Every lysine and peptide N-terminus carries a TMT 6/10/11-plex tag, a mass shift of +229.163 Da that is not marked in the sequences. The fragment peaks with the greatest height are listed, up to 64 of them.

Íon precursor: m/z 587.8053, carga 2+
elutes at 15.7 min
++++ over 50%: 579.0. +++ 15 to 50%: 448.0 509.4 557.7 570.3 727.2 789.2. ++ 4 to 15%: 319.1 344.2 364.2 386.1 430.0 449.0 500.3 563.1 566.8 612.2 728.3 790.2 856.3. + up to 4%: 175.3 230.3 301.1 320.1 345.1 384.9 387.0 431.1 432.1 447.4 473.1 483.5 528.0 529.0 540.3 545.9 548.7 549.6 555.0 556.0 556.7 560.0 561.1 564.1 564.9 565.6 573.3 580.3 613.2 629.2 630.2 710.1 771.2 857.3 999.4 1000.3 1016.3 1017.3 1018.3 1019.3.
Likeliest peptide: RPEDESGR
P(correct): 0.99
Modified residues: only the fixed ones
Theoretical neutral mass: 1173.5941 Da
Mass error: +1.7 ppm
Matched intensity: 66%
Bonds covered: 5 of 7
From protein: Regulator of nonsense transcripts 3B (UPF3B, Q9BZI7)
Protein's organism: Homo sapiens
Precursor neutral mass: 1173.596 Da
Peak annotations: 579.0 prec-H2O++, 727.2 b4, 448.0 y4, 789.2 y7, 386.1 b1, 319.1 y3, 856.3 b5, 728.3 b4 iso1, 563.1 y5, 612.2 b3, 430.0 y4-H2O, 449.0 y4 iso1, 790.2 y7 iso1, 364.2 b4++, 1000.3 b7, 710.1 b4-NH3, 613.2 b3 iso1, 564.1 y5 iso1, 387.0 b1 iso1, 857.3 b5 iso1

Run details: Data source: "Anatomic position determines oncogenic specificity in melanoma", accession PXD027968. Sample source (organism): Homo sapiens. Experimental condition: strain: WM3918; material: melanoma cells; genotype: CRKL overexpression; extract: anti-V5 immunoprecipitation; multiplexed groups: V5-tagged CRKL bait (6 replicates) and untagged CRKL control (5 replicates). For digestion, trypsin was used. Recorded with CID fragmentation (instrument: Orbitrap Fusion Lumos). Fragment m/z values are accurate only to about 0.5.